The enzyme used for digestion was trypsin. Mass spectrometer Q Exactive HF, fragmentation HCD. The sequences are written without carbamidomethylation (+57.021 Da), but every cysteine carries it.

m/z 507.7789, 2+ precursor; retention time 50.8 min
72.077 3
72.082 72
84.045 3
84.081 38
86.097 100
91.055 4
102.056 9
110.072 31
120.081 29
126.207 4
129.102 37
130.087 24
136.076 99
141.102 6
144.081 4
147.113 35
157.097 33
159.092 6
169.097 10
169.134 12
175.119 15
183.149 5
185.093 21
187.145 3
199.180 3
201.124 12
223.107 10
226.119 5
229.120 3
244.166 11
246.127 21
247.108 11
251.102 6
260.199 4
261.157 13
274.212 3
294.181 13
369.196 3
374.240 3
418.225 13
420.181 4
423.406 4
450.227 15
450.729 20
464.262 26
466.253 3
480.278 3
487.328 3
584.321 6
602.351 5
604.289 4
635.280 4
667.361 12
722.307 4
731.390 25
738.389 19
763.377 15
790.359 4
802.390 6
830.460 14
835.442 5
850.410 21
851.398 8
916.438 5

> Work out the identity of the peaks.
* 147.11 = y1
* 261.16 = y2
* 374.24 = y3
* 487.33 = y4
* 244.17 = y4++
* 602.35 = y5
* 731.39 = y6
* 830.46 = y7
* 464.26 = y8++
* 185.09 = b2
* 129.10 = y1-H2O
* 130.09 = y1-NH3
* 157.10 = a2
* 201.12 = internal VE-CO
* 229.12 = internal VE
* 72.08 = V immonium
* 84.05 = E-H2O immonium
* 84.08 = K-NH3 immonium
* 86.10 = L/I immonium
* 102.06 = E immonium

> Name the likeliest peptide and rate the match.
1. SPVEDLLNK (prob. 99%)

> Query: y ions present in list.
y1, y2, y3, y4, y5, y6, y7 and y8.

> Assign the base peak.
Peak m/z 86.097 -> L/I immonium: the immonium ion of leucine or isoleucine.